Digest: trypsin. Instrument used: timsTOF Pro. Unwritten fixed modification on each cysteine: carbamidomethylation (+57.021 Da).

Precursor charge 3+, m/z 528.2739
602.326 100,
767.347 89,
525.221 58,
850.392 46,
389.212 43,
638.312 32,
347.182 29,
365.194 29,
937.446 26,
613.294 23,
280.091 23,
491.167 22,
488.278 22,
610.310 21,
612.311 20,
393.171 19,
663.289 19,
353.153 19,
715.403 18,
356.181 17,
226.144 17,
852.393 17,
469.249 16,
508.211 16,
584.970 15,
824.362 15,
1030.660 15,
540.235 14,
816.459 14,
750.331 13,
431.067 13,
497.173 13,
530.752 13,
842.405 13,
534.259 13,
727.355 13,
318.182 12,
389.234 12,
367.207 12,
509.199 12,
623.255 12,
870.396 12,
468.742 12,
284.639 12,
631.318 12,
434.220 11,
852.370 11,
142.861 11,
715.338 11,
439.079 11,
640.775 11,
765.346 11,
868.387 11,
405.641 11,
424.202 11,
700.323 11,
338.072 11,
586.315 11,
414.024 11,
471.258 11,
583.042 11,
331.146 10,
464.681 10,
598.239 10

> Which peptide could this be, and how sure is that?
NLHCLETLNVAGNK, 99%

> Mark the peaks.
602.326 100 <y6>,
767.347 89 <b6>,
525.221 58 <b4>,
850.392 46 <b7-H2O>,
389.212 43 <y4>,
638.312 32 <b5>,
347.182 29 <b3-H2O>,
365.194 29 <b3>,
937.446 26 <?>,
613.294 23 <?>,
280.091 23 <?>,
491.167 22 <?>,
488.278 22 <y5>,
610.310 21 <a5>,
612.311 20 <?>,
393.171 19 <?>,
663.289 19 <?>,
353.153 19 <?>,
715.403 18 <y7>,
356.181 17 <?>,
226.144 17 <?>,
852.393 17 <?>,
469.249 16 <?>,
508.211 16 <?>,
584.970 15 <?>,
824.362 15 <?>,
1030.660 15 <?>,
540.235 14 <?>,
816.459 14 <y8>,
750.331 13 <b6-NH3>,
431.067 13 <?>,
497.173 13 <?>,
530.752 13 <?>,
842.405 13 <?>,
534.259 13 <?>,
727.355 13 <?>,
318.182 12 <y3>,
389.234 12 <?>,
367.207 12 <?>,
509.199 12 <?>,
623.255 12 <?>,
870.396 12 <?>,
468.742 12 <?>,
284.639 12 <?>,
631.318 12 <?>,
434.220 11 <?>,
852.370 11 <?>,
142.861 11 <?>,
715.338 11 <?>,
439.079 11 <?>,
640.775 11 <?>,
765.346 11 <?>,
868.387 11 <b7>,
405.641 11 <?>,
424.202 11 <?>,
700.323 11 <?>,
338.072 11 <?>,
586.315 11 <?>,
414.024 11 <?>,
471.258 11 <y5-NH3>,
583.042 11 <?>,
331.146 10 <?>,
464.681 10 <?>,
598.239 10 <?>